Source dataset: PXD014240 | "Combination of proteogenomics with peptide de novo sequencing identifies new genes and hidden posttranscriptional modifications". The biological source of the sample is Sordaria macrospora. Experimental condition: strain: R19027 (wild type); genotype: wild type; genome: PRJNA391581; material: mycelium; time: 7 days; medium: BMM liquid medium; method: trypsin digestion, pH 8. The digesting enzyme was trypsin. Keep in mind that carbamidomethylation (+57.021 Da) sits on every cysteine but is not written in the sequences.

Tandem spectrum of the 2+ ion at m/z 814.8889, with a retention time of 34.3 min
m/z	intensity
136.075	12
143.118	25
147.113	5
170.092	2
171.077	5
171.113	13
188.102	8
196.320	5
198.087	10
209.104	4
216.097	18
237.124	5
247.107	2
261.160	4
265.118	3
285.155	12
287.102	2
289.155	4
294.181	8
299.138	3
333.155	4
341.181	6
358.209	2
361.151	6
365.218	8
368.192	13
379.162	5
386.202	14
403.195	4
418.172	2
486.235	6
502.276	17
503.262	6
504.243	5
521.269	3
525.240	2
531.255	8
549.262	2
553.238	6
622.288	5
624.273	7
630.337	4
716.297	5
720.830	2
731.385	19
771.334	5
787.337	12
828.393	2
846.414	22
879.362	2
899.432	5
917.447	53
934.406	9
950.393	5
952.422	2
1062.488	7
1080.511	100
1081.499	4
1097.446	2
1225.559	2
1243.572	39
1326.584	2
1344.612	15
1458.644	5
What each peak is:
- y1 +K, 147.113
- y2 +F, 294.181
- y3 +A, 365.218
- y4 +H, 502.276
- y5 +Q, 630.337
- y6 +T, 731.385
- y7 +D, 846.414
- y8 +A, 917.447
- y9 +Y, 1080.511
- y10 +Y, 1243.572
- y10++, 622.288
- y11 +T, 1344.612
- b2 +GI, 171.113
- b3 +N, 285.155
- b4 +T, 386.202
- b5 +Y, 549.262
- y7-H2O, 828.393
- y8-H2O, 899.432
- y9-H2O, 1062.488
- y10-H2O, 1225.559
- y12-H2O++, 720.830
- b4-H2O, 368.192
- b5-H2O, 531.255
- b11-NH3++, 624.273
- a2, 143.118
- a4, 358.209
- a5, 521.269
- int. NT-CO, 188.102
- int. NT-H2O, 198.087
- int. HA, 209.104
- int. NT, 216.097
- int. TY-CO, 237.124
- int. TY-H2O, 247.107
- int. TY, 265.118
- int. NTY-H2O, 361.151
- int. NTY, 379.162
- imm. Y, 136.075
Putative peptide: GINTYYADTQHAFK (confidence 0.99)
Formula: C74H105N19O23; Calculated mass: 1627.7631 Da; Backbone bonds with an ion: 12 of 13; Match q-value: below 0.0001; Protein match: leucine--tRNA ligase (SMACR_08166, A0A8S8ZKG9); Position in protein: 591-604; Observed mass: 1627.763 Da; Stretches of unproven order: G1-I2